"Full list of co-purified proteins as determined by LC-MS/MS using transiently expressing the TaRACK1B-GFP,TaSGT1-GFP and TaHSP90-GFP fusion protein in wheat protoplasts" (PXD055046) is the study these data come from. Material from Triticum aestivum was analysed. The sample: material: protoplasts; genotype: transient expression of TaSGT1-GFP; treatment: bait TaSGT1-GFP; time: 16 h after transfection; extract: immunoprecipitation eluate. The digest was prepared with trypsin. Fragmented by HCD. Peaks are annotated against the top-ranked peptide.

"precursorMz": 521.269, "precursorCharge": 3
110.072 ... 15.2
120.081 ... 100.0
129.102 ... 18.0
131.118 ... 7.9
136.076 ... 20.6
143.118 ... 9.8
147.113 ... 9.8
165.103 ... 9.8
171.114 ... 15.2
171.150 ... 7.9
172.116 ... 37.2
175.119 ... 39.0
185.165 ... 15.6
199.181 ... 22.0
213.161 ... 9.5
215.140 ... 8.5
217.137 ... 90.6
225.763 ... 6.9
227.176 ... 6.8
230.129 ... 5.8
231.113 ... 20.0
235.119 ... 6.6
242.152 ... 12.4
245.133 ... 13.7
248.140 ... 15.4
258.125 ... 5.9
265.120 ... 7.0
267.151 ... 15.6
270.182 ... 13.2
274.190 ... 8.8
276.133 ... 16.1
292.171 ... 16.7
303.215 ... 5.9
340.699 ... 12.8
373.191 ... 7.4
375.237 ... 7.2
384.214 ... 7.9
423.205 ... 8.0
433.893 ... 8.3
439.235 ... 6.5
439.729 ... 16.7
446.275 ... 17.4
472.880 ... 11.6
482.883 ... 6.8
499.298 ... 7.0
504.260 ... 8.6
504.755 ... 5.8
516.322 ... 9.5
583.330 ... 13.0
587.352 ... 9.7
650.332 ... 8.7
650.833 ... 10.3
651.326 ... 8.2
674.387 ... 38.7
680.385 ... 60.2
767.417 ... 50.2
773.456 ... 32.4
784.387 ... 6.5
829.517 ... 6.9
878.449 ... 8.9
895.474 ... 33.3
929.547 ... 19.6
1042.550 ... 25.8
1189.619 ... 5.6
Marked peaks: 175.119 y1; 375.237 y3; 446.275 y4; 583.330 y5; 292.171 y5^2+; 680.385 y6; 340.699 y6^2+; 767.417 y7; 384.214 y7^2+; 895.474 y8; 1042.550 y9; 1189.619 y10; 245.133 b2; 373.191 b3; 878.449 y8-17; 439.235 y8-18^2+; 439.729 y8-17^2+; 650.332 y11-18^2+; 650.833 y11-17^2+; 217.137 a2; 235.119 internal PH; 242.152 internal LQ; 248.140 internal QF-28; 276.133 internal QF; 423.205 internal QFF; 110.072 imm. H; 120.081 imm. F
What it could be:
1. MLQFFQSPHASLR (0.99)
Modifications: none
Monoisotopic mass: 1560.7871 Da
Intensity explained: 57%
Backbone bonds with an ion: 10 of 12
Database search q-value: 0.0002
Precursor neutral mass: 1560.785 Da
Order taken from the database: M1-L2, S11-L12